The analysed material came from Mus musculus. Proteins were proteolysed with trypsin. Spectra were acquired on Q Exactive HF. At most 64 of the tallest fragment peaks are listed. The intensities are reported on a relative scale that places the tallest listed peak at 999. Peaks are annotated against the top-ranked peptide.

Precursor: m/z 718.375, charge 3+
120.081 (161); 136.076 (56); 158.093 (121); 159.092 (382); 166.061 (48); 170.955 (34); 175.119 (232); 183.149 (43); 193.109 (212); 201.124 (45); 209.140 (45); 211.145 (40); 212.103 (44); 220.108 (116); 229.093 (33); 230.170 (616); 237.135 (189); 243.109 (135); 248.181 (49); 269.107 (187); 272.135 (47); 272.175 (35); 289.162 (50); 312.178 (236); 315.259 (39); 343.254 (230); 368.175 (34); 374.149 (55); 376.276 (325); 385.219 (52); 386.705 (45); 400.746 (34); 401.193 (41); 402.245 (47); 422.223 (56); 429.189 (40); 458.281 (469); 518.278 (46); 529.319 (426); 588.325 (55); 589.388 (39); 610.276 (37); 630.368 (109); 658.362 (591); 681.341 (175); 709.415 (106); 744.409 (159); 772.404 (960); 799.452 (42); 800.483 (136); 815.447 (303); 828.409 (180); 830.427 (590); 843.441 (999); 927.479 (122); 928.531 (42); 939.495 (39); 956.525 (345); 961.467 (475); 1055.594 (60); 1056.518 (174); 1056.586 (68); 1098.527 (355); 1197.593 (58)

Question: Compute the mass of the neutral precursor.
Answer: Using (m/z − 1.00728) × 3, the mass is 2152.103 Da.

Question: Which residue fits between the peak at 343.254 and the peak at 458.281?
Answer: Subtraction gives 115.027, which matches the residue mass of aspartate (D) (115.027).

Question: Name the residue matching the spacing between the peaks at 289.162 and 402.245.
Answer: It works out to 113.083, which fits leucine or isoleucine (L/I) (residue mass 113.084).

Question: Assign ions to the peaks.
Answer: y1 at 175.119 | y3 at 289.162 | y4 at 402.245 | y5 at 588.325 | y8 at 830.427 | y9 at 961.467 | y10 at 1098.527 | y11 at 1197.593 | b1 at 343.254 | b2 at 458.281 | b3 at 529.319 | b4 at 658.362 | b5 at 772.404 | b6 at 843.441 | b7 at 956.525 | b8 at 1055.594 | y1-NH3 at 158.093 | y3-NH3 at 272.135 | y4-NH3 at 385.219 | b7-NH3 at 939.495 | a1 at 315.259 | a4 at 630.368 | a5 at 744.409 | a6 at 815.447 | a7 at 928.531 | internal VH-CO at 209.140 | internal VH at 237.135 | internal GGQ at 243.109 | internal HM at 269.107 | internal VHM at 368.175 | internal MGGQ at 374.149 | internal GGQW at 429.189 | immonium W at 159.092 | tag ion at 230.170

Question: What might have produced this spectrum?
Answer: [+229.1629]-LDAENAIVHMGGQWLGGR
Confidence: 0.99
Alternatives: n/a

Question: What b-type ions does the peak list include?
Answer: b1, b2, b3, b4, b5, b6, b7 and b8.

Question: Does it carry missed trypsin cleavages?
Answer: Zero missed sites.